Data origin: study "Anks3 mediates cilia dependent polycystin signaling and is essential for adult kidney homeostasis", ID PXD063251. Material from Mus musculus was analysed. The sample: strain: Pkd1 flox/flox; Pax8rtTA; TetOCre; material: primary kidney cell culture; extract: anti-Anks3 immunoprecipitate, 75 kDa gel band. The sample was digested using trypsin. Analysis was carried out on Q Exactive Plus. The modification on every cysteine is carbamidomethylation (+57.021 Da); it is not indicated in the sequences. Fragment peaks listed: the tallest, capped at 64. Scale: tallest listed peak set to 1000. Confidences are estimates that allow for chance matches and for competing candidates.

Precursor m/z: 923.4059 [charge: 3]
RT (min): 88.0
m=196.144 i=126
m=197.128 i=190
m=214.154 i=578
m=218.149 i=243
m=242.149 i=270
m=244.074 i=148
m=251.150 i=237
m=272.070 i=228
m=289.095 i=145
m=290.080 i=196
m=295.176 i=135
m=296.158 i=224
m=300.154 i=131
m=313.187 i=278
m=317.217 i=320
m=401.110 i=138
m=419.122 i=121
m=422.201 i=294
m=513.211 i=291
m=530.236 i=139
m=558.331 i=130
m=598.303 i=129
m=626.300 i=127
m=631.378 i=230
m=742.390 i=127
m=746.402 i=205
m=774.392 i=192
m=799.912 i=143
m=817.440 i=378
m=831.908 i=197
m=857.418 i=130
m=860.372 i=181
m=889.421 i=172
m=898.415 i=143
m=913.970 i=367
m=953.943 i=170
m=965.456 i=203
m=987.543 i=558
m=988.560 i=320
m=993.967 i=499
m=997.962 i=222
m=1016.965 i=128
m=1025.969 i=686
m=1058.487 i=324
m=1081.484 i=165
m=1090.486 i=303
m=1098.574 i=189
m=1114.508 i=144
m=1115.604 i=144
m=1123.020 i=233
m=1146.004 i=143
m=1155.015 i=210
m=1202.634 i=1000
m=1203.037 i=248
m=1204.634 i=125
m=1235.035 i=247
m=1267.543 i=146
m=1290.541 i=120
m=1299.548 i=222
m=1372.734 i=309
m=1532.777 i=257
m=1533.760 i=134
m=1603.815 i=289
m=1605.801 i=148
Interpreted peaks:
300.154 → b3
401.110 → int(ECE-H2O)
419.122 → int(ECE)
558.331 → y5
774.392 → y13^2+
799.912 → y14-CH4SO^2+
831.908 → y14^2+
857.418 → y15-CH4SO^2+
889.421 → y15^2+
953.943 → y16^2+
993.967 → y18-CH4SO^2+
1016.965 → y18-H2O^2+
1025.969 → y18^2+
1058.487 → y19-CH4SO^2+
1081.484 → y19-H2O^2+
1090.486 → y19^2+
1123.020 → y20-CH4SO^2+
1146.004 → y20-H2O^2+
1155.015 → y20^2+
1235.035 → y21^2+
1267.543 → y22-CH4SO^2+
1290.541 → y22-H2O^2+
1299.548 → y22^2+
Call: AVECEEGSEDDESLREM[Oxidation]VELAAQR
Estimated confidence: very likely
Mods: oxidation on M17
Calculated mass: 2767.1913 Da
Mass error: +1.7 ppm
Explained intensity: 33%
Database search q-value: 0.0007
Protein's organism: Mus musculus
Residues whose order the peaks leave open: A1-V2, G7-S8, E12-E19, L20-R24